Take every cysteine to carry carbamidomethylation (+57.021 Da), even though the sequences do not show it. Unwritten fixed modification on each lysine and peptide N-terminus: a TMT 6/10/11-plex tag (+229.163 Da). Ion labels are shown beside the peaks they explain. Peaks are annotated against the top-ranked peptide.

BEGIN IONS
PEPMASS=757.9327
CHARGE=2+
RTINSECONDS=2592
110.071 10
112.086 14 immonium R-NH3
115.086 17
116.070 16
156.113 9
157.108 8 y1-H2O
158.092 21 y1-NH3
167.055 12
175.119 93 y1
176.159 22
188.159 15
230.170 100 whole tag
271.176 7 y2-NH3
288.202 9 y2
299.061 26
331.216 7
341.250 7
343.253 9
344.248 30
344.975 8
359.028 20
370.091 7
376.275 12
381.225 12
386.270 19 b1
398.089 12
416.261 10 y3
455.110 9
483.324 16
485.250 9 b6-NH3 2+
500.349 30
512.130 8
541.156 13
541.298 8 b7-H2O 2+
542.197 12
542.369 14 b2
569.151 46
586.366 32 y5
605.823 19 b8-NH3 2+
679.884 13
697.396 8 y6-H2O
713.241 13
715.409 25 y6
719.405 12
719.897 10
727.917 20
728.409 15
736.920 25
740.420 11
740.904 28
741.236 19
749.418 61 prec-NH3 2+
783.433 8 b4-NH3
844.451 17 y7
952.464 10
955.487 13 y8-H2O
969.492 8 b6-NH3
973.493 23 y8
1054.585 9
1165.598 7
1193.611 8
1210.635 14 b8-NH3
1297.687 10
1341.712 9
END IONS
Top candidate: RREEEGIQLR
ID confidence: 0.85
Next best: RREEEGLQLR, probability 0.10
These differ only by I and L, which have the same mass.
Modified residues: only the fixed ones
Chemical formula: C60[13C]4H112N21[15N]O20
Mass error: -1.3 ppm
Matched intensity: 47%

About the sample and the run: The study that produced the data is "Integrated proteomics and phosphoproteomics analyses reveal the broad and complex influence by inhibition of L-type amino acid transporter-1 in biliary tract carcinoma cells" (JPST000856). Source organism: Homo sapiens. Peptides were generated by digestion with trypsin. Data were collected on Q Exactive.